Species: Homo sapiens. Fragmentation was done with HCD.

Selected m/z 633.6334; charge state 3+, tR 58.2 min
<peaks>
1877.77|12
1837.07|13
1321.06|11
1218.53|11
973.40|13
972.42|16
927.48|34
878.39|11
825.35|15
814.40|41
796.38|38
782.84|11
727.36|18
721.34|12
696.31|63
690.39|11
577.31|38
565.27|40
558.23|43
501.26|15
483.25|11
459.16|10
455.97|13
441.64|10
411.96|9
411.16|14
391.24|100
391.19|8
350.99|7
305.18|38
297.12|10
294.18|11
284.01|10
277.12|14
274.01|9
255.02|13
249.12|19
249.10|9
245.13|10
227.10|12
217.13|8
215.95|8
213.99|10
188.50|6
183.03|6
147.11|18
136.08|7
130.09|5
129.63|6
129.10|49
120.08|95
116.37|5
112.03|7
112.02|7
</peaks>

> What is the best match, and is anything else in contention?
KGSLDPESIFEMMETGK, near certain

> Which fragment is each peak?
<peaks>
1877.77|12 [none]
1837.07|13 [none]
1321.06|11 [none]
1218.53|11 [none]
973.40|13 [none]
972.42|16 [y8]
927.48|34 [b9]
878.39|11 [none]
825.35|15 [y7]
814.40|41 [b8]
796.38|38 [b8-H2O]
782.84|11 [none]
727.36|18 [b7]
721.34|12 [none]
696.31|63 [y6]
690.39|11 [none]
577.31|38 [none]
565.27|40 [y5]
558.23|43 [none]
501.26|15 [b5]
483.25|11 [b5-H2O]
459.16|10 [none]
455.97|13 [none]
441.64|10 [none]
411.96|9 [none]
411.16|14 [none]
391.24|100 [none]
391.19|8 [none]
350.99|7 [none]
305.18|38 [y3]
297.12|10 [none]
294.18|11 [none]
284.01|10 [none]
277.12|14 [int(FE)]
274.01|9 [none]
255.02|13 [none]
249.12|19 [int(FE-CO)]
249.10|9 [none]
245.13|10 [none]
227.10|12 [int(PE)]
217.13|8 [none]
215.95|8 [none]
213.99|10 [none]
188.50|6 [none]
183.03|6 [none]
147.11|18 [y1]
136.08|7 [none]
130.09|5 [y1-NH3]
129.63|6 [none]
129.10|49 [y1-H2O]
120.08|95 [F immonium]
116.37|5 [none]
112.03|7 [none]
112.02|7 [none]
</peaks>

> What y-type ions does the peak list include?
y1, y3, y5, y6, y7 and y8.

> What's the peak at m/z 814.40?
The annotation at m/z 814.40 is b8, which stands for the first 8 residues (KGSLDPES), charge 1+.

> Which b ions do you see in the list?
b5, b7, b8 and b9.